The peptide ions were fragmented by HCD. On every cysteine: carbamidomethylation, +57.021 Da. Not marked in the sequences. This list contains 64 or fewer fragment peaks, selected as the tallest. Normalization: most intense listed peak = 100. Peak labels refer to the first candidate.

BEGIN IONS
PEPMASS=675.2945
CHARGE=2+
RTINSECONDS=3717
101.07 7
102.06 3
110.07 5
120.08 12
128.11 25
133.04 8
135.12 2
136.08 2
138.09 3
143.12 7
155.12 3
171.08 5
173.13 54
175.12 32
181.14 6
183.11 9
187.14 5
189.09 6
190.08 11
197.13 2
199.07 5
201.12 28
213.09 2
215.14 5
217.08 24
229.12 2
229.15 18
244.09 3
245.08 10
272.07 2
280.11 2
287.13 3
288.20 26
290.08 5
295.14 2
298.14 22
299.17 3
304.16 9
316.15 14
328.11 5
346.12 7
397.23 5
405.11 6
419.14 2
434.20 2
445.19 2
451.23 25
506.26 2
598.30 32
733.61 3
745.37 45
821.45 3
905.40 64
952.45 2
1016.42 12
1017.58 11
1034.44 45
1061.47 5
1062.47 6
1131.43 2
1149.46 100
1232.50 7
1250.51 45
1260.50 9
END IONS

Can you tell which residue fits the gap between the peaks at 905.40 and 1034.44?
The spacing of 129.04 matches glutamate (E), whose residue mass is 129.04.

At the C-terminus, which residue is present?
Arginine, R.

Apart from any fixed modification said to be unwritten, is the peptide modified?
None to report.

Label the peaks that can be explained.
175.12 y1 +R | 304.16 y2 +E | 451.23 y3 +F | 598.30 y4 +F | 745.37 y5 +F | 905.40 y6 +C | 1034.44 y7 +E | 1149.46 y8 +D | 1250.51 y9 +T | 201.12 b2 +VT | 316.15 b3 +D | 445.19 b4 +E | 287.13 y2-NH3 | 434.20 y3-NH3 | 1016.42 y7-H2O | 1232.50 y9-H2O | 183.11 b2-H2O | 298.14 b3-H2O | 173.13 a2 | 189.09 internal TD-CO | 199.07 internal TD-H2O | 217.08 internal TD | 245.08 internal DE | 272.07 internal EC-H2O | 290.08 internal EC | 295.14 internal FF | 328.11 internal TDE-H2O | 346.12 internal TDE | 405.11 internal DEC | 102.06 Imm-E | 120.08 Imm-F | 133.04 Imm-C(cam)

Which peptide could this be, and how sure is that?
VTDECFFFER
Confidence in the match: 0.99
Could also be: -

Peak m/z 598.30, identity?
At m/z 598.30: y4, corresponding to the last 4 residues (FFER), charge 1+.